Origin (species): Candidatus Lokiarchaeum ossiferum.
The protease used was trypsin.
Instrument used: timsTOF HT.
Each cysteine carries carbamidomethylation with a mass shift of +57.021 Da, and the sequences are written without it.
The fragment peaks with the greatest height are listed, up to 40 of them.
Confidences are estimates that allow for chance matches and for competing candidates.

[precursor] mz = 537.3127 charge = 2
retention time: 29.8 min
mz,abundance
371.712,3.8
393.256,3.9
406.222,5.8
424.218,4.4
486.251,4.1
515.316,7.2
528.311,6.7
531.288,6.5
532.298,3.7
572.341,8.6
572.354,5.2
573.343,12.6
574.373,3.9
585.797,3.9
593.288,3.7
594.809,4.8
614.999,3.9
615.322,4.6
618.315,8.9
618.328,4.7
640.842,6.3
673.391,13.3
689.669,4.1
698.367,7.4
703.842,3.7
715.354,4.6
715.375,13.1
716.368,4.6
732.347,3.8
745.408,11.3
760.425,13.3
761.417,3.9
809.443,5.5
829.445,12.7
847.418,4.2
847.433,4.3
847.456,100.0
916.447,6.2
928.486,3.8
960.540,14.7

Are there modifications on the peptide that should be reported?
No reportable modification.

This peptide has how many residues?
Its length is 11 residues.

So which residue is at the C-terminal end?
Lysine [K].

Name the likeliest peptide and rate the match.
ILSSTGPTLGK
Estimated probability: 0.90
Other candidates: LLSSTGPTLGK - 0.10
Leucine and isoleucine cannot be told apart here.

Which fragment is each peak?
371.71 is y8-H2O^2, 515.32 is y5, 528.31 is prec-H2O^2, 572.34 is y6, 673.39 is y7, 760.43 is y8, 829.45 is y9-H2O, 847.46 is y9, 960.54 is y10

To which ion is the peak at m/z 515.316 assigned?
What appears at m/z 515.316 is y5, namely the last 5 residues (PTLGK), charge 1+.